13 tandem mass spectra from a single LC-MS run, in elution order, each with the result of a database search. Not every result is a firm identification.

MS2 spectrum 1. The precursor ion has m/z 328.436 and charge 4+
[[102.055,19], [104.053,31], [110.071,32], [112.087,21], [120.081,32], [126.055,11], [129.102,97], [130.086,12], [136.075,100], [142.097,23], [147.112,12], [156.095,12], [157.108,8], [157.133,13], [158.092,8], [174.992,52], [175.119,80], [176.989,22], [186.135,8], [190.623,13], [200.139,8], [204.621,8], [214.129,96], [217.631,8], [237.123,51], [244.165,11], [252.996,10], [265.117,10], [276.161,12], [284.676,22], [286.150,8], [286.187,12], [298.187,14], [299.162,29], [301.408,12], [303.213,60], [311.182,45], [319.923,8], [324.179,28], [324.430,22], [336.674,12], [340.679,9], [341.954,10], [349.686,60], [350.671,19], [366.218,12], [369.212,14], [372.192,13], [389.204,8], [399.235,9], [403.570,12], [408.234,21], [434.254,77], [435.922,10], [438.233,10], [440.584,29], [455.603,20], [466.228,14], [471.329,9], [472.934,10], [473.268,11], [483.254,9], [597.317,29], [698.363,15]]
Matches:
- KKENITYMKR 99%
Calculated monoisotopic mass: 1309.7176 Da
Species: Homo sapiens
Peak identities:
y1 175.119
y2 303.213
y3 434.254
y3^2 217.631
y4 597.317
y4^2 299.162
y5 698.363
y5^2 349.686
b2^2 129.102
y1-18 157.108
y1-17 158.092
y2-17 286.187
y5-18^2 340.679
b3-17 369.212
b4-17 483.254
p-17^4 324.179
internal-TY-28 237.123
internal-TY 265.117
Imm-E 102.055
Imm-M 104.053
Imm-R-17 112.087
Imm-Y 136.075
p-17^4 isotope 324.430

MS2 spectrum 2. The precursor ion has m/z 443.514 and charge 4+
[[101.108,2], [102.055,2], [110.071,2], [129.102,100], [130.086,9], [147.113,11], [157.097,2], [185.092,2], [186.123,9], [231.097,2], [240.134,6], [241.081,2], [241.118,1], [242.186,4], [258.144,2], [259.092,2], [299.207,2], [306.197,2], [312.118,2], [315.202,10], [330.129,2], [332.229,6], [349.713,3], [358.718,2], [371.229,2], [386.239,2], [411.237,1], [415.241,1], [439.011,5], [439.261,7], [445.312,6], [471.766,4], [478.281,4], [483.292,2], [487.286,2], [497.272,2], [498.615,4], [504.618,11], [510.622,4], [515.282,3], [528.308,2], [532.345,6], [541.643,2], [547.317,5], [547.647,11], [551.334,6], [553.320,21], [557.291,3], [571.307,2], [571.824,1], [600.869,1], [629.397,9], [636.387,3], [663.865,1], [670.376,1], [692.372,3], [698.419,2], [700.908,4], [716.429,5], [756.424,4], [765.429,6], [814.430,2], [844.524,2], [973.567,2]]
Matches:
- IKEEAVKEKSPSLGKK 99%
Calculated monoisotopic mass: 1770.0251 Da
Species: Homo sapiens
Peak identities:
y1 147.113
y3 332.229
y4 445.312
y5 532.345
y6 629.397
y6^2 315.202
y7 716.429
y7^2 358.718
y8 844.524
y9 973.567
y9^2 487.286
y10^2 551.334
y11^2 600.869
y12^2 636.387
y13^2 700.908
y14^2 765.429
y14^3 510.622
y15^3 553.320
y15^4 415.241
b2 242.186
b3 371.229
b5 571.307
b6 670.376
b9^2 528.308
b10^2 571.824
b12^2 663.865
y1-18 129.102
y1-17 130.086
y6-18^2 306.197
y7-18 698.419
y7-18^2 349.713
y9-18^2 478.281
y14-18^2 756.424
p-18^4 439.011
p-17^4 439.261
internal-SP-28 157.097
internal-SP 185.092
internal-GK 186.123
internal-EE-28 231.097
internal-KE-18 240.134
internal-EE-18 241.081
internal-KE 258.144
internal-EE 259.092
internal-AVK 299.207
internal-EEA-18 312.118
internal-EEA 330.129
internal-KEK 386.239
internal-PSLGK 483.292
Imm-K 101.108
Imm-E 102.055

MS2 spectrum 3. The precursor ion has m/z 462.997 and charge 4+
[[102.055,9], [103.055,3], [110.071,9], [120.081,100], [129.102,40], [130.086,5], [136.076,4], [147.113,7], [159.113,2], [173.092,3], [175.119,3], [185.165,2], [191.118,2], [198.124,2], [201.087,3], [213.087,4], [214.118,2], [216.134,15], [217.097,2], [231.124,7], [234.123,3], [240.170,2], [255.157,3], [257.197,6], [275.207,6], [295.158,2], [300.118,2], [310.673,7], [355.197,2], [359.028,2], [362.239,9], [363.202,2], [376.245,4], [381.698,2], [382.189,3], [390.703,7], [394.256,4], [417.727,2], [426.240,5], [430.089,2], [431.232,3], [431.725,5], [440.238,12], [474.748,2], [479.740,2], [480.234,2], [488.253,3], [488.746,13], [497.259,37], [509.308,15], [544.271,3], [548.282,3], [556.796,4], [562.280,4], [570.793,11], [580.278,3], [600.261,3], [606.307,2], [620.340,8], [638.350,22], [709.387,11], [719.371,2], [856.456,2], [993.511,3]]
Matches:
- KKHPDSSVNFAEFSKK 99%
Calculated monoisotopic mass: 1847.9530 Da
Species: Homo sapiens
Peak identities:
y1 147.113
y2 275.207
y3 362.239
y4 509.308
y4^2 255.157
y5 638.350
y6 709.387
y6^2 355.197
y7 856.456
b2 257.197
b2^2 129.102
b3 394.256
b7^2 390.703
b8^2 440.238
b9 993.511
b9^2 497.259
b10^2 570.793
b11^2 606.307
y1-17 130.086
y5-18 620.340
y5-18^2 310.673
b2-17 240.170
b3-18 376.245
b5-17^2 295.158
b7-18^2 381.698
b7-17^2 382.189
b8-18^2 431.232
b8-17^2 431.725
b9-18^2 488.253
b9-17^2 488.746
b10-17^2 562.280
internal-AE-28 173.092
internal-SK-18 198.124
internal-AE 201.087
internal-PD 213.087
internal-VN 214.118
internal-SK 216.134
internal-PDS 300.118
internal-FSK 363.202
internal-PDSSVN 600.261
Imm-E 102.055
Imm-H 110.071
Imm-F 120.081

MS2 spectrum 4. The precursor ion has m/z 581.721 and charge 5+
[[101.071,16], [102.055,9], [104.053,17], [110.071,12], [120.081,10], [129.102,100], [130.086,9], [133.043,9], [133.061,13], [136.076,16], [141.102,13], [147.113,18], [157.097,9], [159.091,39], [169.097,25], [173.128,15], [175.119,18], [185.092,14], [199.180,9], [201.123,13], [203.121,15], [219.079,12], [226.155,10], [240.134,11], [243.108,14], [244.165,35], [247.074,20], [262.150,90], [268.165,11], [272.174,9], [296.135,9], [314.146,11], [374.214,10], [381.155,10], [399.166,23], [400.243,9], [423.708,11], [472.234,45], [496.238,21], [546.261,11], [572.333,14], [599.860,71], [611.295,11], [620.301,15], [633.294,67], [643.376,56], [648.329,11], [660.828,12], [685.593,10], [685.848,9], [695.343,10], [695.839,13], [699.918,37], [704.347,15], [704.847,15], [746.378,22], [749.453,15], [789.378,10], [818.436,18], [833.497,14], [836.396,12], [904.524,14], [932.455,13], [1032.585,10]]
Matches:
- QNAPPKGTDTQTPAVLSPSKTQATLKPK 90%
Calculated monoisotopic mass: 2903.5716 Da
Species: Homo sapiens
Peak identities:
y1 147.113
y2 244.165
y11^2 599.860
y11^3 400.243
y12^2 643.376
y13^2 699.918
y14^2 749.453
y16^2 833.497
b2 243.108
b3 314.146
b12^2 620.301
b14^2 704.347
y1-18 129.102
y1-17 130.086
y2-18 226.155
b3-18 296.135
b12-18^2 611.295
b14-18^2 695.343
b14-17^2 695.839
a1 101.071
internal-PAV 268.165
b14^2 isotope 704.847

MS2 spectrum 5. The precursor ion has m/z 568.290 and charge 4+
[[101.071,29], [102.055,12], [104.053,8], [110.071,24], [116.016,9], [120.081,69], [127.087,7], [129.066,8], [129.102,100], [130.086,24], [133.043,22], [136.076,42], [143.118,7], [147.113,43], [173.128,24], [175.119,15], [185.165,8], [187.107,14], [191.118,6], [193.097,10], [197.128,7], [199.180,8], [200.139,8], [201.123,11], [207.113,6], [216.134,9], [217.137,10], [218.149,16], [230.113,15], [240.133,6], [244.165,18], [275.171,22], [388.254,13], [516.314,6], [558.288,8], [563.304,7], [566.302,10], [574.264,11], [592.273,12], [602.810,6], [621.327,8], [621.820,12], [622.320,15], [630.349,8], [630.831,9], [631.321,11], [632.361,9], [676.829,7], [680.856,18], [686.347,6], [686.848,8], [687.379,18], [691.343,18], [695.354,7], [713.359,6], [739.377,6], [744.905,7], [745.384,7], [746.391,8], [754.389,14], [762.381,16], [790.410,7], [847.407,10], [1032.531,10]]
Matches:
- KTC(cam)TTVAFTQVNSEDKGALAK at M+1 60%
- KTC(cam)TTVAFTQ(deam)VNSEDKGALAK 30%
Species: Homo sapiens
Peak identities for the leading candidate:
y1 147.113
y2 218.149
y10 1032.531
y11^2 566.302
y13^2 680.856
y14^2 754.389
b5 592.273
b6 691.343
b7 762.381
y1-18 129.102
y1-17 130.086
y2-18 200.139
y2-17 201.123
y12-18^2 621.327
y12-17^2 621.820
y14-18^2 745.384
b5-18 574.264
Imm-Q 101.071
Imm-E 102.055
Imm-F 120.081
Imm-C(cam) 133.043
y12-17^2 isotope 622.320

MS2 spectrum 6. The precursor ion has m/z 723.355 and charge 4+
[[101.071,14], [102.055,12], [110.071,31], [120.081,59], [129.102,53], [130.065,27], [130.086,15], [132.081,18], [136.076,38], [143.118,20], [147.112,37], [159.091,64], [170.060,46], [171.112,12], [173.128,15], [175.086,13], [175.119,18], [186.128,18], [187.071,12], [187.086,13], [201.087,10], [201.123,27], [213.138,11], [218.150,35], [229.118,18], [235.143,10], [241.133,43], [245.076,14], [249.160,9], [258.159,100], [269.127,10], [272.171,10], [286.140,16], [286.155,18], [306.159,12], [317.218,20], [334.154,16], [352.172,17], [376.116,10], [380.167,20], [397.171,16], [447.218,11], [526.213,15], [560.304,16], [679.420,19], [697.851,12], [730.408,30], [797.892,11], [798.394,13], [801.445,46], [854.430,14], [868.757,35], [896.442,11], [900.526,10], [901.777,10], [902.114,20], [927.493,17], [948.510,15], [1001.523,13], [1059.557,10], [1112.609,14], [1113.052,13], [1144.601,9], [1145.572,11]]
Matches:
- WVGGQ(deam)HPC(cam)FIIAEIGQNHQGDLDVAK 65%
- WVGGQHPC(cam)FIIAEIGQNHQGDLDVAK at M+1 25%
Species: Homo sapiens
Peak identities for the leading candidate:
y1 147.112
y2 218.150
y3 317.218
y13^2 697.851
y15^2 797.892
y16^2 854.430
y20^2 1113.052
y25^3 902.114
b2 286.155
y1-18 129.102
y1-17 130.086
y2-17 201.123
a2 258.159
internal-GDL 286.140
internal-QNH 380.167
Imm-Q 101.071
Imm-E 102.055
Imm-H 110.071
Imm-F 120.081
Imm-W 159.091
y15^2 isotope 798.394

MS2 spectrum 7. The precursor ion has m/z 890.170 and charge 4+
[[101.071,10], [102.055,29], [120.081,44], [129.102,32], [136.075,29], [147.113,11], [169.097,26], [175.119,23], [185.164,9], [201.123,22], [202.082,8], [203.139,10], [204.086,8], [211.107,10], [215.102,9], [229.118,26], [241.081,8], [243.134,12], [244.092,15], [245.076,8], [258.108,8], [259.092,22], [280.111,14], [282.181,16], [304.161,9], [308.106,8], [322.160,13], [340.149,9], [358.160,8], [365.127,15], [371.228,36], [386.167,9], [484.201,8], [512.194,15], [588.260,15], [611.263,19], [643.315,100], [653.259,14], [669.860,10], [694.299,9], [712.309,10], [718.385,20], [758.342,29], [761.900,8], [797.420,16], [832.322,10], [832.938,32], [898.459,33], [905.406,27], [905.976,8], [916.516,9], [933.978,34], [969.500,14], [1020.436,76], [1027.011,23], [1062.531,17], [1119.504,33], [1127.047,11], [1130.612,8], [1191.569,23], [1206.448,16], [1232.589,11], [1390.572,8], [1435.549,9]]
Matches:
- C(cam)FGFVTYSNVEEADAAMAASPHAVDGNTVELKR at M+1 90%
Calculated monoisotopic mass: 3555.6399 Da
Species: Homo sapiens
Peak identities:
y1 175.119
y8 916.516
y10 1130.612
y12^2 669.860
y13^2 718.385
y14^2 761.900
y15^2 797.420
y16^2 832.938
y17^2 898.459
y18^2 933.978
y19^2 969.500
y20^2 1027.011
y21^2 1062.531
y22^2 1127.047
y23^2 1191.569
b2 308.106
b3 365.127
b4 512.194
b5 611.263
b6 712.309
y24-17^2 1232.589
b6-18 694.299
a2 280.111
a4 484.201
internal-ADA 258.108
internal-VEE-18 340.149
internal-VEE 358.160
internal-ELK 371.228
internal-VDGN 386.167
Imm-E 102.055
Imm-F 120.081
Imm-Y 136.075

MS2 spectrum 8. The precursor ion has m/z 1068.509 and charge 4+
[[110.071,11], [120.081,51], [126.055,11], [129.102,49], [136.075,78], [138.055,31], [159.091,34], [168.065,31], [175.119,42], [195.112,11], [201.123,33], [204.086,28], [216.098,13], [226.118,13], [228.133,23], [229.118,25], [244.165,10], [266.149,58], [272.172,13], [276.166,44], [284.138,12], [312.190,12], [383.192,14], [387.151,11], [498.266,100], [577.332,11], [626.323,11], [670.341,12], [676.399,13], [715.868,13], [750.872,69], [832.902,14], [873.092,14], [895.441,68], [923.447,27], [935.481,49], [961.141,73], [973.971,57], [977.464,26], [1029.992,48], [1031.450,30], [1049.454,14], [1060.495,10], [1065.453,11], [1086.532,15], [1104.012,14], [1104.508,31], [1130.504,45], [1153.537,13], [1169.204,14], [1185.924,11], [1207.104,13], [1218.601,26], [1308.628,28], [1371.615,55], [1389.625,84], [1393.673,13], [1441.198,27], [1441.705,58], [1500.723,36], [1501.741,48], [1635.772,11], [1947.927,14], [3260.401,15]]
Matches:
- DLDFSTSHGAVSATPPAPTLVSGDPWYPWYN(deam)WKQPPER 85%
- DLDFSTSHGAVSATPPAPTLVSGDPWYPWYNWKQ(deam)PPER 5%
Calculated monoisotopic mass: 4270.0072 Da
Species: Homo sapiens
Peak identities for the leading candidate:
y1 175.119
y4 498.266
y5 626.323
y9 1218.601
y11 1501.741
y12^2 832.902
y14 1947.927
y16^2 1060.495
y17^2 1104.012
y18^2 1153.537
y21^3 873.092
y24^2 1441.705
b2 229.118
b10 1031.450
b11 1130.504
b14 1389.625
b14-18 1371.615
a2 201.123
internal-PP 195.112
internal-QP 226.118
internal-GAV 228.133
internal-PPA 266.149
internal-PW 284.138
internal-PTL 312.190
Imm-H 110.071
Imm-F 120.081
Imm-Y 136.075
Imm-W 159.091
y17^2 isotope 1104.508

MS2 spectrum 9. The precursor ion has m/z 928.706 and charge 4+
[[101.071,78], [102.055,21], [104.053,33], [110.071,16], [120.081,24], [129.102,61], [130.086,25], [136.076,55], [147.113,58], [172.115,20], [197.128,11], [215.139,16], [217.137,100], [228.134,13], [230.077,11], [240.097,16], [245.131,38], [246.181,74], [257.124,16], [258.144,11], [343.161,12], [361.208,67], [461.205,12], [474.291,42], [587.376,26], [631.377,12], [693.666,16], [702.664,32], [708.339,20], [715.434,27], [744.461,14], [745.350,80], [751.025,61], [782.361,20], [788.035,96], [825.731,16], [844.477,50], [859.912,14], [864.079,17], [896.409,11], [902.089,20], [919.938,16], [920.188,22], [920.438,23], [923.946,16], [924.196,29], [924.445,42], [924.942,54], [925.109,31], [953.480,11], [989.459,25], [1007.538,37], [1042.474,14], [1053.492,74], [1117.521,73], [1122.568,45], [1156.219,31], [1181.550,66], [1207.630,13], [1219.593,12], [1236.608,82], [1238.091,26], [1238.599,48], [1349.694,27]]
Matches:
- MLTDKEREMAEIRDQMQQQLNDYEQLLDVK at M+1 90%
Calculated monoisotopic mass: 3709.7750 Da
Species: Homo sapiens
Peak identities:
y1 147.113
y2 246.181
y3 361.208
y4 474.291
y5 587.376
y6 715.434
y7 844.477
y8 1007.538
y9 1122.568
y10 1236.608
y11 1349.694
y28^3 1156.219
b2 245.131
b4 461.205
b14^2 859.912
b15^2 923.946
b16^2 989.459
b17^2 1053.492
b17^3 702.664
b18^2 1117.521
b18^3 745.350
b19^2 1181.550
b19^3 788.035
b20^2 1238.091
b20^3 825.731
b22^3 902.089
y1-18 129.102
y1-17 130.086
y10-17 1219.593
y15-17^2 924.445
a2 217.137
p-17^4 924.196
internal-LT-18 197.128
internal-LT 215.139
internal-LN 228.134
internal-ND 230.077
internal-QQ 257.124
internal-KE 258.144
internal-LND 343.161
Imm-Q 101.071
Imm-E 102.055
Imm-M 104.053
Imm-Y 136.076
y15-17^2 isotope 924.942
b20^2 isotope 1238.599

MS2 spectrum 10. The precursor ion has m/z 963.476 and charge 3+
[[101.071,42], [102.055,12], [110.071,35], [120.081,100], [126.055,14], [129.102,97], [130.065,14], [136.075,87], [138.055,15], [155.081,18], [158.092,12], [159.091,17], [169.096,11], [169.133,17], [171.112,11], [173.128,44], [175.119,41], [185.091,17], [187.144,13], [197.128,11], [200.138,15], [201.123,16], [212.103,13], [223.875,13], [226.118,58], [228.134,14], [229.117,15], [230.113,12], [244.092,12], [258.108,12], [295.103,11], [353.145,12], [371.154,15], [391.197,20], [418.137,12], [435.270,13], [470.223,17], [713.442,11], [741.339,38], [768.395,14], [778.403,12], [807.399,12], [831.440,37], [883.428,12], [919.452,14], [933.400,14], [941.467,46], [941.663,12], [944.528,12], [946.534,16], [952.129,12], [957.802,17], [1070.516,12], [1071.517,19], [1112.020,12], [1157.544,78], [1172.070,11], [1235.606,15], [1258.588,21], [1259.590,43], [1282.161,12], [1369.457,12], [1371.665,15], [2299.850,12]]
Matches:
- QTYGNTREPLLENLTSEYDLDLFR at M+1 85%
Calculated monoisotopic mass: 2886.4036 Da
Species: Homo sapiens
Peak identities:
y1 175.119
y3 435.270
y6 778.403
y7 941.467
y8 1070.516
y9 1157.544
y10 1258.588
y11 1371.665
b2 230.113
y1-17 158.092
b2-18 212.103
b8-17 933.400
a1 101.071
Imm-E 102.055
Imm-F 120.081
Imm-Y 136.075
y8 isotope 1071.517
y10 isotope 1259.590

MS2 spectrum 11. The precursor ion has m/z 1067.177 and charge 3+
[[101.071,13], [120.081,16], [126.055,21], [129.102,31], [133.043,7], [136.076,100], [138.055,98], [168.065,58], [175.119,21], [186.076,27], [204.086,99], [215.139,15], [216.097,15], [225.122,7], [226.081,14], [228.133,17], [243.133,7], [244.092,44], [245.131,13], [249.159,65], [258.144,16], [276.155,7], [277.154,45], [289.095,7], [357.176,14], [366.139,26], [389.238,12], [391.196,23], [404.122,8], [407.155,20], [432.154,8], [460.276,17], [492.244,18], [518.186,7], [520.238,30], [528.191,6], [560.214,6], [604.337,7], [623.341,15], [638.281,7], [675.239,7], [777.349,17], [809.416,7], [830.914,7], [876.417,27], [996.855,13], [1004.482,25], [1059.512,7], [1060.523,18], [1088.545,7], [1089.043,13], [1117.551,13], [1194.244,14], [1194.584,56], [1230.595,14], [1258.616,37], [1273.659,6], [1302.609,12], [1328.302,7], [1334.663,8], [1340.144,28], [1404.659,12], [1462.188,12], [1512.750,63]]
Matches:
- YLNEYGAPDAGGLEHVPLGWSYWYALEK at M+1 90%
Calculated monoisotopic mass: 3197.5135 Da
Species: Homo sapiens
Peak identities:
y2 276.155
y3 389.238
y4 460.276
y5 623.341
y6 809.416
y8 1059.512
y10 1302.609
y12 1512.750
y19^2 1088.545
y21^2 1194.584
y23^2 1258.616
y24^2 1340.144
y25^2 1404.659
b2 277.154
b3 391.196
b4 520.238
b26^2 1462.188
y1-18 129.102
y2-18 258.144
a2 249.159
a4 492.244
internal-LE-28 215.139
internal-NE-28 216.097
internal-LE-18 225.122
internal-NE-18 226.081
internal-LN 228.133
internal-LE 243.133
internal-NE 244.092
internal-LNE 357.176
internal-NEY 407.155
Imm-Y 136.076
y8 isotope 1060.523
y19^2 isotope 1089.043

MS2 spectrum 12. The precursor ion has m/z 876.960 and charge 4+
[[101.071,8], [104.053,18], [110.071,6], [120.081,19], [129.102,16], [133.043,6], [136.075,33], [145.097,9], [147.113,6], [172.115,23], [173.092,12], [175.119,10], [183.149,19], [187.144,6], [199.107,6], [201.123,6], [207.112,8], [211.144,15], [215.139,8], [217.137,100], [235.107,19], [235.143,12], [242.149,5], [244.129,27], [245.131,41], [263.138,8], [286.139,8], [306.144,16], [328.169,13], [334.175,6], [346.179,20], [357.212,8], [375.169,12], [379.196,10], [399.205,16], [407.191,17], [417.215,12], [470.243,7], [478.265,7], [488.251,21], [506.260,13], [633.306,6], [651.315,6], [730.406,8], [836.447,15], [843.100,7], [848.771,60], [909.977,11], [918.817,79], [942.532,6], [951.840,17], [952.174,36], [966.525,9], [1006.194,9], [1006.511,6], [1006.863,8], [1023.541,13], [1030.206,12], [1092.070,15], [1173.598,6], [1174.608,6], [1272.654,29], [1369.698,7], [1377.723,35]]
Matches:
- MITAAYVPLPTYHNLFPDSMTATQLLVPSRR at M+1 90%
Calculated monoisotopic mass: 3502.8105 Da
Species: Homo sapiens
Peak identities:
y1 175.119
y13^2 730.406
y15^2 836.447
y16^2 909.977
y17^2 966.525
y18^2 1023.541
y19^2 1092.070
y20^2 1173.598
y22^2 1272.654
y22^3 848.771
y24^2 1377.723
y24^3 918.817
y25^3 951.840
y26^3 1006.194
b2 245.131
b3 346.179
b4 417.215
b5 488.251
b6 651.315
b3-18 328.169
b4-18 399.205
b5-18 470.243
b6-18 633.306
a2 217.137
internal-TA-28 145.097
internal-TA 173.092
internal-PL-28 183.149
internal-IT-28 187.144
internal-PT 199.107
internal-AY-28 207.112
internal-PL 211.144
internal-IT 215.139
internal-AY 235.107
internal-YV-28 235.143
internal-QL 242.149
internal-TAA 244.129
internal-YV 263.138
internal-AAY 306.144
internal-AYV 334.175
internal-ITAA 357.212
internal-TAAY 407.191
Imm-Q 101.071
Imm-M 104.053
Imm-H 110.071
Imm-F 120.081
Imm-Y 136.075
y25^3 isotope 952.174

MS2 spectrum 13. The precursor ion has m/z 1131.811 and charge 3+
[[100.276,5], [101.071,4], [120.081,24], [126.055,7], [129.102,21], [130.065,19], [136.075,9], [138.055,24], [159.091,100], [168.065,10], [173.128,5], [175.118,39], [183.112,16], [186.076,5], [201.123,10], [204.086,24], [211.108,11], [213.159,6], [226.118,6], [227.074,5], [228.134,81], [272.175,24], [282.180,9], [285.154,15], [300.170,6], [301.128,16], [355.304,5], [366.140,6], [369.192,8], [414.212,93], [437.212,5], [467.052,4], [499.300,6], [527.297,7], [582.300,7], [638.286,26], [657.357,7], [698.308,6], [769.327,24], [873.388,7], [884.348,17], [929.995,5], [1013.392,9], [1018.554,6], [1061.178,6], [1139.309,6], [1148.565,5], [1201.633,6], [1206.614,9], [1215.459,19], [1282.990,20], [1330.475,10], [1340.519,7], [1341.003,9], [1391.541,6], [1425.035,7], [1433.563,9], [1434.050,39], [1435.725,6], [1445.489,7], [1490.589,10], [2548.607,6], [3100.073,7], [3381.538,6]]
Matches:
- LNWLSVDFNNWKDWEDDSDEDMSNFDR at M+1 85%
Calculated monoisotopic mass: 3391.4000 Da
Species: Homo sapiens
Peak identities:
y1 175.118
y3 437.212
y5 638.286
y6 769.327
y7 884.348
y8 1013.392
y10 1215.459
y11 1330.475
y12 1445.489
y20^2 1282.990
y21^2 1340.519
y23^2 1433.563
b2 228.134
b3 414.212
b4 527.297
y23-17^2 1425.035
b2-17 211.108
a4 499.300
internal-LS-28 173.128
internal-LS-18 183.112
internal-LS 201.123
internal-WL-28 272.175
internal-WL 300.170
internal-NW 301.128
Imm-F 120.081
Imm-W 159.091

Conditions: The sample analysed here came from Homo sapiens. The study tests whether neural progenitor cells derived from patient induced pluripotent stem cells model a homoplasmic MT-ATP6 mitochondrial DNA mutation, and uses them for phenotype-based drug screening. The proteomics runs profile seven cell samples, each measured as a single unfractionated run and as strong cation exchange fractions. Digestion of the proteins employed trypsin. Dissociation method: HCD.